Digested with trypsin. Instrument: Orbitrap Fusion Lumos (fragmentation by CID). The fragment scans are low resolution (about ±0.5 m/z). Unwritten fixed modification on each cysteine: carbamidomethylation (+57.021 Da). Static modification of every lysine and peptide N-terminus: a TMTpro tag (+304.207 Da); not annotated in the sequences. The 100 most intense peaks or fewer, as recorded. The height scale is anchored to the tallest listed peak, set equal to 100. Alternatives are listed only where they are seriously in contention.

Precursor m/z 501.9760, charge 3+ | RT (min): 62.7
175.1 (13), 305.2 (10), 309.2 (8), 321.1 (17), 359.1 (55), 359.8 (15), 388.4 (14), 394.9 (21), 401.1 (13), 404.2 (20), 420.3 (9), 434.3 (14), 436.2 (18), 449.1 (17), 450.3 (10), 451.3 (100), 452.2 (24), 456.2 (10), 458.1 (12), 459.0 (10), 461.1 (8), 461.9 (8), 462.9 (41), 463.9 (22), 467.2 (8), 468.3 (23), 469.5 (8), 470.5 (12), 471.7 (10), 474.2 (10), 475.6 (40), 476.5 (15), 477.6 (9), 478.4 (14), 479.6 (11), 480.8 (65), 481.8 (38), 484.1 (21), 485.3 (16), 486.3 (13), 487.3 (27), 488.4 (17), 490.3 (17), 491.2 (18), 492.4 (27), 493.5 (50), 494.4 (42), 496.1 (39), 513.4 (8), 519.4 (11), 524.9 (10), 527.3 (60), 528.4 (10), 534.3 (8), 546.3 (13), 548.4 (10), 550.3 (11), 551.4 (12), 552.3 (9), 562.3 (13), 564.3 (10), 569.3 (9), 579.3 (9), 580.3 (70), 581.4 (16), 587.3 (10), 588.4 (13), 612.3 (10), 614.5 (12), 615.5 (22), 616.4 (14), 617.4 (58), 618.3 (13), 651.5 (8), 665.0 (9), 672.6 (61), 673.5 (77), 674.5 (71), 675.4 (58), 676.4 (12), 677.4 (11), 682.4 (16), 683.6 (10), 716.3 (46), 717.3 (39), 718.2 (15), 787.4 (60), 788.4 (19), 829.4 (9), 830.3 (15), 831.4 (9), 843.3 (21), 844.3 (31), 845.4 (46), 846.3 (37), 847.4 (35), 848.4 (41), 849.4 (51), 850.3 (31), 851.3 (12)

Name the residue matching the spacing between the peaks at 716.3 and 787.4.
The gap is 71.1, which matches alanine (A), residue mass 71.0.

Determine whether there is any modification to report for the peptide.
Negative.

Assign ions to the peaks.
{"451.3": "y1", "580.3": "y2", "717.3": "y3", "394.9": "y4++", "546.3": "b2", "617.4": "b3", "716.3": "b4", "787.4": "b5", "462.9": "b6++", "527.3": "b7++", "562.3": "y2-H2O", "359.1": "b4++ or y3++", "496.1": "prec-H2O+++", "452.2": "y1 isotope", "581.4": "y2 isotope", "618.3": "b3 isotope", "718.2": "y3 isotope"}

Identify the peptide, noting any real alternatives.
QLAVAHEK
Estimated confidence: 0.99